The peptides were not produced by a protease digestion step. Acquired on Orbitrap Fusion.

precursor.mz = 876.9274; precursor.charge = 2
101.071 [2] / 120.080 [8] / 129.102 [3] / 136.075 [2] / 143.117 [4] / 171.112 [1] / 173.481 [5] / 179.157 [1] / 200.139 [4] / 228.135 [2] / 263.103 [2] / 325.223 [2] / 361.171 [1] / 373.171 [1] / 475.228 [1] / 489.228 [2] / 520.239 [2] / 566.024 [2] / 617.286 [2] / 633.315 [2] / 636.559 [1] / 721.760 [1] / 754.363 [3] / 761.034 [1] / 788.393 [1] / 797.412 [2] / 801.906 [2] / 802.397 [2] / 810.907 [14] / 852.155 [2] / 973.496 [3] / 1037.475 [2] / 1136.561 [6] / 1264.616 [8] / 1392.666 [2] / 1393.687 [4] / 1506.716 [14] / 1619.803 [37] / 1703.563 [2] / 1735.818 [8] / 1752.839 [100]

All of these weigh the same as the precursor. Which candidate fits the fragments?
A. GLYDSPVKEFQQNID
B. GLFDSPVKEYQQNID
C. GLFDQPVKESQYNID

Select B (GLFDSPVKEYQQNID). b and y ions that find a matching peak: 9 for A, 11 for B and 5 for C.

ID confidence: 99%
Ions assigned: 101.071 (imm. Q) | 120.080 (imm. F) | 136.075 (imm. Y) | 143.117 (a2) | 171.112 (b2) | 325.223 (int(PVK)) | 361.171 (y3) | 489.228 (y4) | 520.239 (b5) | 617.286 (b6) | 973.496 (b9) | 1136.561 (b10) | 1264.616 (b11) | 1392.666 (b12) | 1506.716 (b13) | 1619.803 (b14) | 1752.839 (p)